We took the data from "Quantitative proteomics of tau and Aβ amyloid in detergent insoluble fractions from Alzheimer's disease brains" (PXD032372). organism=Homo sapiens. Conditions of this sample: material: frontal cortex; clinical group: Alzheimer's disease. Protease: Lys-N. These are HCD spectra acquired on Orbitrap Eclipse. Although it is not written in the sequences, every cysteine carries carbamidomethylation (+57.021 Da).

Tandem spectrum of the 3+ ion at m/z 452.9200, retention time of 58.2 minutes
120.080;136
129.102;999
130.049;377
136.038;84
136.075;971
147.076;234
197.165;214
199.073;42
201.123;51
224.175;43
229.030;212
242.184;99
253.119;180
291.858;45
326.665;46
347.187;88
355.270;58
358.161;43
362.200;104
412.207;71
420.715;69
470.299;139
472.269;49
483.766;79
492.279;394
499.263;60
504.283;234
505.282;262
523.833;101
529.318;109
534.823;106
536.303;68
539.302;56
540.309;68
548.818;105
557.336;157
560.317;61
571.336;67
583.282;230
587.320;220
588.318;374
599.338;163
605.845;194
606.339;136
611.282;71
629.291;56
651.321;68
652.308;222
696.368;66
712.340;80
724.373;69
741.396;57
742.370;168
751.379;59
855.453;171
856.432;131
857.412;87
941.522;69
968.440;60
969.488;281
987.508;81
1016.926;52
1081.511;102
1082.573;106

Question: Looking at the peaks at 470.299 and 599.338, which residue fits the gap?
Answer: The spacing comes out at 129.039. That corresponds to glutamate (E), residue mass 129.043.

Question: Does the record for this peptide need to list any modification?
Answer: No, there is none to report.

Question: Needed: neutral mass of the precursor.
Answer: The value is 1355.738 Da, the product of (m/z − 1.00728) and 3.

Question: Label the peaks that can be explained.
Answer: 147.076 -> y1, 242.184 -> b2, 355.270 -> b3, 470.299 -> b4, 599.338 -> b5, 492.279 -> b8++, 548.818 -> b9++, 605.845 -> b10++, 130.049 -> y1-NH3, 741.396 -> y6-NH3, 224.175 -> b2-H2O, 483.766 -> b8-NH3++, 540.309 -> b9-NH3++, 358.161 -> internal IDE, 499.263 -> internal RDLN

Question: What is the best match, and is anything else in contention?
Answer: KIIDEIRDLNQ (prob. 0.99)